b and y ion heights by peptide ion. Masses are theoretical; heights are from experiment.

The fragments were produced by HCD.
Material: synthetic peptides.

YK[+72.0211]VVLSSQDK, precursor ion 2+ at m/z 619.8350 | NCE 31
147.113 20 y1
262.140 11 y2
364.187 100 b2
390.198 9 y3
425.239 2 b7^2
463.255 36 b3
477.230 14 y4
562.324 10 b4
564.262 28 y5
677.346 28 y6
776.415 60 y7
875.483 99 y8
977.530 1 b8
1075.599 3 y9

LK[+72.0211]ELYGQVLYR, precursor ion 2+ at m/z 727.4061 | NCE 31
175.119 47 y1
314.207 70 b2
338.182 11 y2
360.202 1 b5^2
443.250 74 b3
451.266 14 y3
452.742 1 b7^2
550.335 10 y4
556.334 8 b4
570.806 1 y9^2
670.864 5 y10^2
678.393 5 y5
719.397 1 b5
898.478 97 y7
904.477 1 b7
1011.562 46 y8
1116.630 1 b9
1140.605 100 y9

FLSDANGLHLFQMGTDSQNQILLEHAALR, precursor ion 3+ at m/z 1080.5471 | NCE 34
175.119 75 y1
261.160 37 b2
359.240 22 y3
430.277 53 y4
567.336 59 y5
696.379 62 y6
809.463 67 y7
922.547 100 y8
1035.631 46 y9
1163.690 33 y10
1277.732 21 y11
1343.674 30 b12

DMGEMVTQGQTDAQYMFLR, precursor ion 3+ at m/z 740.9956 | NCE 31
175.119 48 y1
247.075 39 b2
288.203 24 y2
304.096 22 b3
365.191 4 y5^2
433.139 26 b4
435.271 45 y3
522.253 4 y8^2
564.179 16 b5
566.312 67 y4
663.248 26 b6
729.375 100 y5
857.434 27 y6
892.354 3 b8
928.471 39 y7
959.445 3 y16^2
1043.498 22 y8
1077.434 1 b10
1144.546 23 y9
1178.482 1 b11
1329.626 9 y11
1492.604 1 b14
1558.732 5 y13
1657.800 2 y14

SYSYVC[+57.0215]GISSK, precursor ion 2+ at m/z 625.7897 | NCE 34
147.113 17 y1
234.145 12 y2
251.103 66 b2
321.177 39 y3
338.135 19 b3
375.694 4 y7^2
434.261 5 y4
491.282 29 y5
651.313 74 y6
750.381 63 y7
913.445 34 y8
1000.477 100 y9